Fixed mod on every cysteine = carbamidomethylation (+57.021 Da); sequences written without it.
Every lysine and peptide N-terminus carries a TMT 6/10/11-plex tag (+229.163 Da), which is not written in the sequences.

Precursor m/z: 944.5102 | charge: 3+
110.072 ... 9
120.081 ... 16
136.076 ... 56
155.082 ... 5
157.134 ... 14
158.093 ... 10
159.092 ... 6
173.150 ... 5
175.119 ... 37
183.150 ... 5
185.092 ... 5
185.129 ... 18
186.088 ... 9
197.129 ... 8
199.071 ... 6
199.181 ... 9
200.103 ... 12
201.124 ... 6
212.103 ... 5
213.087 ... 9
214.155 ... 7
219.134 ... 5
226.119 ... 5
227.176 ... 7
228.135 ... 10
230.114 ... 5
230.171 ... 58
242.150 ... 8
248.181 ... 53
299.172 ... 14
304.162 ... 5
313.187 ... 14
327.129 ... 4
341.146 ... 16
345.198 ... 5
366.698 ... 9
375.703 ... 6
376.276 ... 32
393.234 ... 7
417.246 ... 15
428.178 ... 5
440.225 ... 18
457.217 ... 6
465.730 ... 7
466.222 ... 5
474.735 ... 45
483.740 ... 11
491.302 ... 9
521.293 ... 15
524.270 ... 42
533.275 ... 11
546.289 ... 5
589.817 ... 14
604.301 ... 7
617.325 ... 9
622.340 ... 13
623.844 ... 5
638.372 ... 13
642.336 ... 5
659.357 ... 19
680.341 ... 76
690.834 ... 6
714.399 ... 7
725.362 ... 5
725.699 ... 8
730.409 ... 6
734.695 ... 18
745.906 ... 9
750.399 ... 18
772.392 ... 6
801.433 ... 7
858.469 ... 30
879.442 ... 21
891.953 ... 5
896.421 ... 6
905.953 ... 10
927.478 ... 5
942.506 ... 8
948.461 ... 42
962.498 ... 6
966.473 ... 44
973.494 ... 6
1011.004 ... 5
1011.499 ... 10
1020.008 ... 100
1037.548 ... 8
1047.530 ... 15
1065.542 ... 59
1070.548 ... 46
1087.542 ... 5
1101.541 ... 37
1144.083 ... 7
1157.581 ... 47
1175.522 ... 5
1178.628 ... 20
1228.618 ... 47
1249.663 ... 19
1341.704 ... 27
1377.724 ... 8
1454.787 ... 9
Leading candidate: YQTQESVLAQLLASPDQIAELER
Match confidence: 99%
Other contenders: none
Mods: only the fixed ones
Chemical formula: C121[13C]4H204N31[15N]O42
Calculated mass: 2830.4915 Da
Share of listed intensity explained: 45%
Bonds covered: 22 of 22
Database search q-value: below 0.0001
Order not fixed by the main ion series: none
Assigned peaks: 1065.54: b7, 230.17: cleaved tag, 136.08: Imm-Y, 1157.58: y10, 1228.62: y11, 1070.55: y9, 966.47: b6, 948.46: b6-H2O, 175.12: y1, 858.47: y7, 1341.70: y12, 879.44: b5, 1178.63: b8, 1249.66: b9, 750.40: b4, 341.15: int(PDQ), 1047.53: b7-H2O, 417.25: y3, 521.29: b2, 313.19: int(LAQ), 622.34: b3, 158.09: y1-NH3, 1454.79: y13, 617.33: y5, 1377.72: b10, 1037.55: a7, 393.23: b1, 730.41: y6, 973.49: y8, 546.29: y4, 428.18: int(SPDQ), 304.16: y2

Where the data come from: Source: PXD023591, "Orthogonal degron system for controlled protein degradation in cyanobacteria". The sample was sourced from Synechococcus elongatus PCC 7942 = FACHB-805. Sample details: strain: PCC 7942; method: TMT labelling, nanoLC-MS/MS Q Exactive HF-X, HCD DDA; mixed conditions: uninduced, 2 h induced, 4 h induced degron system (3 replicates each). The protease here was trypsin.